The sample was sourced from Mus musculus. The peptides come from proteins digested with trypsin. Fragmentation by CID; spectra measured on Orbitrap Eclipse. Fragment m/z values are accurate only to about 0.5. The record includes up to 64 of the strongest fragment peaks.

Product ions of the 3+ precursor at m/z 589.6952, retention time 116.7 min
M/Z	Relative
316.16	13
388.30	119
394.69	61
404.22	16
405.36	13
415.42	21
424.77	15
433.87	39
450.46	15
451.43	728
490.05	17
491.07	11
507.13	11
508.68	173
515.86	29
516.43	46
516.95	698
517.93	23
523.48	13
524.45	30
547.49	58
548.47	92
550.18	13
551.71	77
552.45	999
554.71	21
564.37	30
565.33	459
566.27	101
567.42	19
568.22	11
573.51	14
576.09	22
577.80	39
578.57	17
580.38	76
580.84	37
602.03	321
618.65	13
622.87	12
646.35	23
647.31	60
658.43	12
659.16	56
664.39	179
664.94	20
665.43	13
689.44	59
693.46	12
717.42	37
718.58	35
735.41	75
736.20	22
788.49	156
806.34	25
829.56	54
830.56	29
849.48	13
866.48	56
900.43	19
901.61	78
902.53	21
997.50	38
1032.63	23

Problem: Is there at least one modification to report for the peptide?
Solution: Yes. What should be reported: a TMTpro tag on the N-terminus and a TMTpro tag on K11.

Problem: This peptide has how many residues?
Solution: Number of residues: 11.

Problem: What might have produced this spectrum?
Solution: [TMTpro]-DVVAVIMAVNK[TMTpro]
Match confidence: 0.99

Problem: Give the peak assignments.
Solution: b5²⁺ at 394.69; y5²⁺ at 433.87; b6²⁺ or y1 at 451.43; b7²⁺ at 516.95; y2-NH3 at 548.47; b8²⁺ at 552.45; y2 at 565.33; y2 isotope at 566.27; b9²⁺ at 602.03; y3 at 664.39; b4 at 689.44; y4-H2O at 717.42; y4 at 735.41; b5 at 788.49; y5 at 866.48; b6 at 901.61; b6 isotope at 902.53; b7 at 1032.63